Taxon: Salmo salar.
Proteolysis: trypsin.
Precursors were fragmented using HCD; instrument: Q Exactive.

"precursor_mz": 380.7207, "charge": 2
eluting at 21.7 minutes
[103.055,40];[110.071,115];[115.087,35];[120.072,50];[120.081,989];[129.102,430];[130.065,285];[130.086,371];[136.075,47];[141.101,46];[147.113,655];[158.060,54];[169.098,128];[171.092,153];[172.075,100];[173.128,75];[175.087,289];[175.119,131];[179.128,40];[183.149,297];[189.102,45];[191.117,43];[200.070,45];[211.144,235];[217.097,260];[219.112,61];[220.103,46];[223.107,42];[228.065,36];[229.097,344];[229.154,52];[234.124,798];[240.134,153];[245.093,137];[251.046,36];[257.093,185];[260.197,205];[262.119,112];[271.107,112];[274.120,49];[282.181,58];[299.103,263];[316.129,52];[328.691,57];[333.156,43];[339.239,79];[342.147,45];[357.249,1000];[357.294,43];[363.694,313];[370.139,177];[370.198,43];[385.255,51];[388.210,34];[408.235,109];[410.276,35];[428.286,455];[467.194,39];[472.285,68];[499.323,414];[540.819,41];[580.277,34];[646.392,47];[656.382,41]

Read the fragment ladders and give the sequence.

Converting the precursor at m/z 380.7207 (2+) to neutral mass gives 759.427 Da.

y ions: C-terminus first, starting mass water plus a proton (19.018):
y1 147.113: +128.095 = K
y2 260.197: +113.084 = L/I
y3 357.249: +97.052 = P
y4 428.286: +71.037 = A
y5 499.323: +71.037 = A
y6 646.392: +147.069 = F
Difference between MH+ and the last y ion: 114.04 = N

Reading the b ions from the N-terminus, with a proton (1.007) as the start:
b2 262.119: +261.112 = perhaps F + N (order unknown)
b3 333.156: +71.037 = A

Assigned peptide NFAAPLK, theoretical mass 759.428 Da. These steps cannot tell L from I.

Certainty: 99%
Annotation: y1 147.113, y2 260.197, y3 357.249, y4 428.286, y5 499.323, y6 646.392, b2 262.119, b3 333.156, y1-18 129.102, y1-17 130.086, y3-18 339.239, y4-18 410.276, b2-17 245.093, b3-17 316.129, a2 234.124, internal AP-28 141.101, internal AP 169.098, internal PL-28 183.149, internal FA-28 191.117, internal PL 211.144, internal FA 219.112, internal AAP 240.134, internal APL 282.181, imm F 120.081